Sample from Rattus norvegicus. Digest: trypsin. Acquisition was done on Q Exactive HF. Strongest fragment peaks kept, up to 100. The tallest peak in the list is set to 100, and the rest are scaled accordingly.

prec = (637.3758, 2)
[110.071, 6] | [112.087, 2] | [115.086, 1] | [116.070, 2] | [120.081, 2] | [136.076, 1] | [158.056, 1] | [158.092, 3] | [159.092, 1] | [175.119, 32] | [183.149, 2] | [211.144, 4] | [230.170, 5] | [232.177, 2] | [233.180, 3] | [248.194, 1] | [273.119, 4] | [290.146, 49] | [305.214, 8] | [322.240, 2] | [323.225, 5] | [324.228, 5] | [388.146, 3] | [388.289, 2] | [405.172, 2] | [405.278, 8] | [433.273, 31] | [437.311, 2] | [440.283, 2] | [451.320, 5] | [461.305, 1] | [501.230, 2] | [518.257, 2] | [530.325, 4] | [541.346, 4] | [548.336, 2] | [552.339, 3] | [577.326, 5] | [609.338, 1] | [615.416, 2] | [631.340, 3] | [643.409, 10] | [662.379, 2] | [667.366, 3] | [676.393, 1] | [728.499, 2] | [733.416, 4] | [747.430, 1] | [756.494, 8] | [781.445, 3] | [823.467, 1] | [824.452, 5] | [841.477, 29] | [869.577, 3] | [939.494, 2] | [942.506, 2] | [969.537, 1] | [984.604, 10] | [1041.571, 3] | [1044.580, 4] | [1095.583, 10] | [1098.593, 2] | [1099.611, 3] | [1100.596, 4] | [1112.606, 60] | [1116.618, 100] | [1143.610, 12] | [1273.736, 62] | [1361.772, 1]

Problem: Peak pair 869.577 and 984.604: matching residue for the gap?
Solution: The two peaks differ by 115.027; this matches aspartate (D), residue mass 115.027.

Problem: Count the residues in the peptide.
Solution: 8 amino acid residues.

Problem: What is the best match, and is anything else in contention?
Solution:
#1 [+304.2071]-QPLLLDDR (prob. 0.99)

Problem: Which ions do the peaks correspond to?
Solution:
ion	m/z
immonium R-NH3	112.087
y(1)-NH3	158.092
y(1)	175.119
y(2)-NH3	273.119
y(2)	290.146
cleaved tag	305.214
internal-PLL	324.228
y(3)-NH3	388.146
y(3)	405.172
a(1)	405.278
b(1)	433.273
internal-PLLL	437.311
y(4)-NH3	501.230
y(4)	518.257
b(2)	530.325
internal-PLLLD	552.339
a(3)	615.416
y(5)	631.340
b(3)	643.409
internal-PLLLDD	667.366
a(4)	728.499
b(4)	756.494
y(7)-H2O	823.467
y(7)-NH3	824.452
y(7)	841.477
b(5)	869.577
b(6)	984.604
precursor	1273.736

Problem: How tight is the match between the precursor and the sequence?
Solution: That is an error of +0.6 ppm, since the calculated m/z is 637.3754.